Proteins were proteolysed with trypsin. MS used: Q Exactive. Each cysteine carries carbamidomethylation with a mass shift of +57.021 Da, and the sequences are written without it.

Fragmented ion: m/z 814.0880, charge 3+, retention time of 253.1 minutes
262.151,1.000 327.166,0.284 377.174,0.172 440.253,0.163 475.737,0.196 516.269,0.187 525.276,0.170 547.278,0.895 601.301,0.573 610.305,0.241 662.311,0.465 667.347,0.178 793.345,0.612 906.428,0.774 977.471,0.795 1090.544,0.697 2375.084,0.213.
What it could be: {"QEQIHNSIVSTLLALMDGLDSR": "90%"}
Mods: none | Formula: C103H174N30O36S | Theoretical neutral mass: 2439.2428 Da | Precursor error: -0.2 ppm | Order not shown by the fragments: Q1-I8, S10-L12, G18-L19, S21-R22
Fragment annotation:
262.151,1.000(y2) 327.166,0.284(none) 377.174,0.172(y3) 440.253,0.163(none) 475.737,0.196(b8^2) 516.269,0.187(b9-H2O^2) 525.276,0.170(b9^2) 547.278,0.895(y5) 601.301,0.573(none) 610.305,0.241(b11-H2O^2) 662.311,0.465(y6) 667.347,0.178(b12-NH3^2) 793.345,0.612(y7) 906.428,0.774(y8) 977.471,0.795(y9) 1090.544,0.697(y10) 2375.084,0.213(none).